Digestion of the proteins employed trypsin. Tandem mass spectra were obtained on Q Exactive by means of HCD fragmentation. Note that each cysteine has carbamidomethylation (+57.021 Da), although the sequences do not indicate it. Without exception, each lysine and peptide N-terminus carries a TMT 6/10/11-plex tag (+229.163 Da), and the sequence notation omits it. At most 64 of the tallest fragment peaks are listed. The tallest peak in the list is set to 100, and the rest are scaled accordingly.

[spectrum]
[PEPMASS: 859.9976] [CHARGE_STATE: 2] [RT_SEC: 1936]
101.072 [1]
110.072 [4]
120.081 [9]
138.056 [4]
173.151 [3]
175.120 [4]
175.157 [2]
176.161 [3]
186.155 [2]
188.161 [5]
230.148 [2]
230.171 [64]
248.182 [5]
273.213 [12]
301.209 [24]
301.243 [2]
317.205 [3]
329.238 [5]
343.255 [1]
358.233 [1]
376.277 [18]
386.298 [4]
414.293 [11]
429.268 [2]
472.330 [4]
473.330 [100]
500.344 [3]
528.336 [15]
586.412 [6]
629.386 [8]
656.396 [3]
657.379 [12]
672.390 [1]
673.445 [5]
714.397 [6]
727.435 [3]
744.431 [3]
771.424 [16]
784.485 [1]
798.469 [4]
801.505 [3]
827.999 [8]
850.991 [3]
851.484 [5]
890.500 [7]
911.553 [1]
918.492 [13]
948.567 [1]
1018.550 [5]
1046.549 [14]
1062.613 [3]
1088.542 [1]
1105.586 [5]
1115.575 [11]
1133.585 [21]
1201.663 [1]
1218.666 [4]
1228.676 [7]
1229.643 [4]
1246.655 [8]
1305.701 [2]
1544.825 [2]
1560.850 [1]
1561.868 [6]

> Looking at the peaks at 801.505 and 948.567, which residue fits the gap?
They sit 147.062 apart, and that matches phenylalanine (F) (residue mass 147.068).

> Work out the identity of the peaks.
{"imm(Q)": 101.072, "imm(F)": 120.081, "intact tag": 230.171, "a1": 273.213, "b1": 301.209, "y1": 376.277, "a2": 386.298, "b2": 414.293, "y2": 473.330, "a3": 500.344, "b3": 528.336, "y3": 586.412, "a4": 629.386, "b4": 657.379, "y4": 673.445, "b5": 714.397, "b6": 771.424, "y5-NH3": 784.485, "y5": 801.505, "p-H2O++": 850.991, "p-NH3++": 851.484, "a7": 890.500, "b7": 918.492, "y6": 948.567, "a8": 1018.550, "b8": 1046.549, "y8": 1062.613, "a9": 1105.586, "b9-H2O": 1115.575, "b9": 1133.585, "a10": 1218.666, "b10-NH3": 1229.643, "b10": 1246.655, "y10": 1305.701}

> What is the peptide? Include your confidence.
ALNEGGFQSIPK
Est. probability: 99%
Close rivals: none close